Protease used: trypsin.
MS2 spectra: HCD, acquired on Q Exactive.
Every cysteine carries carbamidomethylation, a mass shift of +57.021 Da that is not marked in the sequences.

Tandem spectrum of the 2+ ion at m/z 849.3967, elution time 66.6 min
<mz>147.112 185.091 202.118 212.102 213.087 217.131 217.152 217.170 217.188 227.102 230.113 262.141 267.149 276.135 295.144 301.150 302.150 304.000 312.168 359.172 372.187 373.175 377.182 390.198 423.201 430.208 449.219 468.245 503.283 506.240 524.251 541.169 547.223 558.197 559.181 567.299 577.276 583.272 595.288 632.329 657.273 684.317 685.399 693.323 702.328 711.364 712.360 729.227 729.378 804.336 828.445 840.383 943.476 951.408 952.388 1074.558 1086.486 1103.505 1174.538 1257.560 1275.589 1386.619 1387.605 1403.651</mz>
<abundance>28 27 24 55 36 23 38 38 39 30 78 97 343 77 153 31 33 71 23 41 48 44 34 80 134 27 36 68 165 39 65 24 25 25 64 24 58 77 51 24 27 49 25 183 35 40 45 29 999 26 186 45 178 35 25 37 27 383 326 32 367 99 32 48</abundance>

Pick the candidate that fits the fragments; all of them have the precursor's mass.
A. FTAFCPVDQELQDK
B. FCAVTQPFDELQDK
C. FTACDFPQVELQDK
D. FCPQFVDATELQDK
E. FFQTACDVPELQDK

E. The b and y ion matches total 5 for A, 5 for B, 5 for C, 5 for D and 17 for E.

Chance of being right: 0.99
Assigned peaks: 147.112 -> y1, 202.118 -> int(QT-CO), 212.102 -> int(QT-H2O), 227.102 -> int(PE), 230.113 -> int(QT), 262.141 -> y2, 267.149 -> a2, 276.135 -> int(FQ), 295.144 -> b2, 301.150 -> int(QTA), 359.172 -> int(FQT-H2O), 372.187 -> y3-H2O, 373.175 -> y3-NH3, 377.182 -> int(FQT), 390.198 -> y3, 423.201 -> b3, 468.245 -> int(PELQ), 503.283 -> y4, 506.240 -> b4-H2O, 524.251 -> b4, 577.276 -> b5-H2O, 583.272 -> int(PELQD), 595.288 -> b5, 632.329 -> y5, 693.323 -> y12-H2O++, 702.328 -> y12++, 711.364 -> y6-H2O, 712.360 -> y6-NH3, 729.378 -> y6, 828.445 -> y7, 840.383 -> prec-H2O++, 943.476 -> y8, 951.408 -> b8-H2O, 952.388 -> b8-NH3, 1086.486 -> y9-NH3, 1103.505 -> y9, 1174.538 -> y10, 1275.589 -> y11, 1386.619 -> y12-NH3, 1403.651 -> y12